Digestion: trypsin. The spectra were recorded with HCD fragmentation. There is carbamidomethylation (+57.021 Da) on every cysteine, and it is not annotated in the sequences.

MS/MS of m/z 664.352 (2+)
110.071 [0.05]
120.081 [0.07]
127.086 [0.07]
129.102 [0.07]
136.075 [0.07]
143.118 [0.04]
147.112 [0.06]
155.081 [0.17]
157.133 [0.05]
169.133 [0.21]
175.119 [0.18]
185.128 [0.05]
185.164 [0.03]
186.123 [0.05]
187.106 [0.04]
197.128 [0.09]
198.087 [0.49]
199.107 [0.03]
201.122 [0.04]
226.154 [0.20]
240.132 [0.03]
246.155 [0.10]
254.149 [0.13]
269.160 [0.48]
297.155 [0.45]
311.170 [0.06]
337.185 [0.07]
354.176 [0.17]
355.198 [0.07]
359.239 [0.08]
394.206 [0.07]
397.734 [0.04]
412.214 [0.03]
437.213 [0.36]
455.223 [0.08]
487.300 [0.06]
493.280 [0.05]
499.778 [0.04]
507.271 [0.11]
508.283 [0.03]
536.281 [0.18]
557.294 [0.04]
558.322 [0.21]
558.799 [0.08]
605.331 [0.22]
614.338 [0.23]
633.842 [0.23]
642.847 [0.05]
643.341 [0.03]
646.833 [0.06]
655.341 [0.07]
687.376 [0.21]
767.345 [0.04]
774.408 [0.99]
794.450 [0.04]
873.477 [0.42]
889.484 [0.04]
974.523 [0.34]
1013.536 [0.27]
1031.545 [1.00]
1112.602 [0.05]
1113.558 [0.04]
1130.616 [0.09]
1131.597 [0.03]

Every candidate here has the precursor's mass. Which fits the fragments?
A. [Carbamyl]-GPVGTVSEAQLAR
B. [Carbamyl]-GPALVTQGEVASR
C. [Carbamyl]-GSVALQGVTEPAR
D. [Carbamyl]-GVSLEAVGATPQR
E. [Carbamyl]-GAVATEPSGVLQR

Answer: A

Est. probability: 0.99
Assignments: 1031.545 is y10+; 774.408 is y7+; 198.087 is b2+; 269.160 is a3+; 297.155 is b3+; 873.477 is y8+; 437.213 is b5-H2O+; 974.523 is y9+; 1013.536 is y10-H2O+; 614.338 is y12++; 605.331 is y12-H2O++; 169.133 is PV-CO internal; 687.376 is y6+; 536.281 is b6-H2O+; 175.119 is y1+; 354.176 is b4+; 254.149 is PVG internal; 507.271 is y10-H2O++; 246.155 is y2+; 1130.616 is y11+; 197.128 is PV internal; 359.239 is y3+; 455.223 is b5+; 355.198 is PVGT internal; 655.341 is prec-H2O++; 487.300 is y4+; 1112.602 is y11-H2O+; 185.128 is LA internal; 157.133 is LA-CO internal; 201.122 is TV internal; 187.106 is VS internal; 557.294 is y11-NH3++